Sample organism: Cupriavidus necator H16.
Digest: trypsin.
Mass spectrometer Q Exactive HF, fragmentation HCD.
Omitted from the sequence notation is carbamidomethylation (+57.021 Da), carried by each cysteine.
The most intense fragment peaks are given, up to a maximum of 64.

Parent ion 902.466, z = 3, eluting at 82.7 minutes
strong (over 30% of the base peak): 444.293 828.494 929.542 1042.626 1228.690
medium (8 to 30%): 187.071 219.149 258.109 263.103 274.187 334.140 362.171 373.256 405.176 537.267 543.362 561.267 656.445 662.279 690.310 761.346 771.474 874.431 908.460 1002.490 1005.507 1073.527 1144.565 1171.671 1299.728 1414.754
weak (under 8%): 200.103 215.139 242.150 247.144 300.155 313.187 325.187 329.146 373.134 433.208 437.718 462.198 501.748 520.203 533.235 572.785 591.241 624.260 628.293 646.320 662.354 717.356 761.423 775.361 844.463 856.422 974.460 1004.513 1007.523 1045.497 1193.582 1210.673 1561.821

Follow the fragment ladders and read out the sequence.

A neutral mass of 2704.376 Da follows from the precursor at m/z 902.466 with charge 3+.

The y series is read from the C-terminus and starts from water plus a proton (19.018):
y2 274.187: +255.169 = a gap that could be R + V
y3 373.256: +99.069 = V
y4 444.293: +71.037 = A
y5 543.362: +99.069 = V
y6 656.445: +113.083 = L/I
y7 771.474: +115.029 = D
y8 828.494: +57.020 = G
y9 929.542: +101.048 = T
y10 1042.626: +113.084 = L/I
y11 1171.671: +129.045 = E
y12 1228.690: +57.019 = G
y13 1299.728: +71.038 = A
y14 1414.754: +115.026 = D
y15 1561.821: +147.067 = F
From the last y ion to the intact peptide (MH+): 1143.56 = an unread stretch

b series, N-terminal end first, starting from the mass of a proton (1.007):
b2 247.144: +246.137 = a gap that could be F + V
b3 362.171: +115.027 = D
b4 433.208: +71.037 = A
b5 561.267: +128.059 = Q
b6 690.310: +129.043 = E
b7 761.346: +71.036 = A
b8 874.431: +113.085 = L/I
b9 1002.490: +128.059 = Q
b10 1073.527: +71.037 = A
b11 1144.565: +71.038 = A

Partial sequence: (246.137 Da)DAQEALQAAFDAGELTGDLVAV(255.169 Da). I and L are not distinguished.

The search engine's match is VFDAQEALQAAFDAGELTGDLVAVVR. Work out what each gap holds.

246.137 = VF (calculated 246.137)
255.169 = VR (calculated 255.170)
Calculated mass 2704.371 Da; observed 2704.376 Da.

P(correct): 0.99
Fragment assignments: 187.071 = int DA; 200.103 = int AQ; 215.139 = int LT; 219.149 = a2; 242.150 = int LQ; 247.144 = b2; 258.109 = int QE; 263.103 = int FD; 274.187 = y2; 300.155 = int GEL; 313.187 = int ALQ; 329.146 = int AQE; 334.140 = int FDA; 362.171 = b3; 373.134 = int DAGE; 373.256 = y3; 405.176 = int AAFD; 433.208 = b4; 444.293 = y4; 462.198 = int FDAQ; 543.362 = y5; 561.267 = b5; 656.445 = y6; 690.310 = b6; 761.346 = b7; 771.474 = y7; 828.494 = y8; 856.422 = b8-18; 874.431 = b8; 929.542 = y9; 1002.490 = b9; 1042.626 = y10; 1073.527 = b10; 1144.565 = b11; 1171.671 = y11; 1210.673 = y12-18; 1228.690 = y12; 1299.728 = y13; 1414.754 = y14; 1561.821 = y15